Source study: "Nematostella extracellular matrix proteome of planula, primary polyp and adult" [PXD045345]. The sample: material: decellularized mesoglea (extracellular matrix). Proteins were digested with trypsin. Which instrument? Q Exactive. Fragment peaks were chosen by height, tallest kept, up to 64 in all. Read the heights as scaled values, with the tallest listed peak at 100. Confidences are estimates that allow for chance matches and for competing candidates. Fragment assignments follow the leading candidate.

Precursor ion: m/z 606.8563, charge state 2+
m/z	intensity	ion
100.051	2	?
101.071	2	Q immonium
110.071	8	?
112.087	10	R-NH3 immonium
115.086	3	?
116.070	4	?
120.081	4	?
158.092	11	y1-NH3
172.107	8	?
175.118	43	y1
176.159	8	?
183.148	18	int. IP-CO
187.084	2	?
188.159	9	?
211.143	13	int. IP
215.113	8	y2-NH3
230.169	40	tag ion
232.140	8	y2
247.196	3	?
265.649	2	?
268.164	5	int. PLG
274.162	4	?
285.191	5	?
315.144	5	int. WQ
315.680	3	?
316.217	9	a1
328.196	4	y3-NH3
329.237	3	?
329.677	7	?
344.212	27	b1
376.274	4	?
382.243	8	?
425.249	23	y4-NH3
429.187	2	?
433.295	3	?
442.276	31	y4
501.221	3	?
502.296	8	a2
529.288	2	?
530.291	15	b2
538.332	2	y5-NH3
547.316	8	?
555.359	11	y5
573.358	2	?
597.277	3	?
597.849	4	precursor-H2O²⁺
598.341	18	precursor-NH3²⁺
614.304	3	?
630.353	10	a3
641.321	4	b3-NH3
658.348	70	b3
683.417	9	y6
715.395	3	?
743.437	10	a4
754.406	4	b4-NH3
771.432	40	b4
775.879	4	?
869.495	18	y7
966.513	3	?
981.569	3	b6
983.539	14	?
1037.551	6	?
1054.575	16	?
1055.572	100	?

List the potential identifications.
[+229.1629]-NWQIPLGR (confidence 99%)

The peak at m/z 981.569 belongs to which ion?
Assignment for m/z 981.569: b6, i.e. the first 6 residues (NWQIPL), charge 1+.

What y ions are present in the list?
y1, y2, y4, y5, y6 and y7.

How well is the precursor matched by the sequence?
The calculated m/z comes out at 606.8562, for an error of +0.2 ppm.